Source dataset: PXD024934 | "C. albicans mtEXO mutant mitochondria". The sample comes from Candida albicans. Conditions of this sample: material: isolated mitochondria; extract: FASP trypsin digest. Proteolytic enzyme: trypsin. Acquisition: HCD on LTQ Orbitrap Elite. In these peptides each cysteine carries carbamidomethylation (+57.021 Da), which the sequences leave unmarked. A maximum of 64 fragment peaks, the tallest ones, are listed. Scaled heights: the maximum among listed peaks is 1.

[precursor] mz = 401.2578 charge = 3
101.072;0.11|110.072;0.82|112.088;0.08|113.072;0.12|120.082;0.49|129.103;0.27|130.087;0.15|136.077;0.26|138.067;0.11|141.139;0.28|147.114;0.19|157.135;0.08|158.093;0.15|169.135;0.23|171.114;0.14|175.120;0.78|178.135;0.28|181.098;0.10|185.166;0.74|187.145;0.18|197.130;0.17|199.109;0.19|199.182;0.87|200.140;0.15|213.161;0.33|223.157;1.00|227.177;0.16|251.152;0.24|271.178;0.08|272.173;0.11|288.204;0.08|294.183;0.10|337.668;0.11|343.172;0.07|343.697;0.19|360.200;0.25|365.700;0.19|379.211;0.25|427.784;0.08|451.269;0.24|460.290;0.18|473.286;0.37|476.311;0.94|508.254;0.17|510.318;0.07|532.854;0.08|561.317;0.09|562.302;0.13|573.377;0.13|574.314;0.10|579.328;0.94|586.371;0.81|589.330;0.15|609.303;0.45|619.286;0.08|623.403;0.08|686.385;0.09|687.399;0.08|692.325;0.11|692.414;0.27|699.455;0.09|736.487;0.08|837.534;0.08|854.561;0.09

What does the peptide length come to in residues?
Residue count: 10.

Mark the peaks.
y1 (175.12); y2 (272.17); y7 (854.56); y7(2+) (427.78); y8(2+) (476.31); y9(2+) (532.85); b2 (251.15); y1-17 (158.09); y4-17 (510.32); y5-17 (623.40); y6-17 (736.49); y7-17 (837.53); a2 (223.16); imm H (110.07); imm R-17 (112.09)

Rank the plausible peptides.
HIPTLIVRPR (high)

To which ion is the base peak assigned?
At m/z 223.157 the ion is a2, which denotes the first 2 residues (HI), charge 1+, minus CO.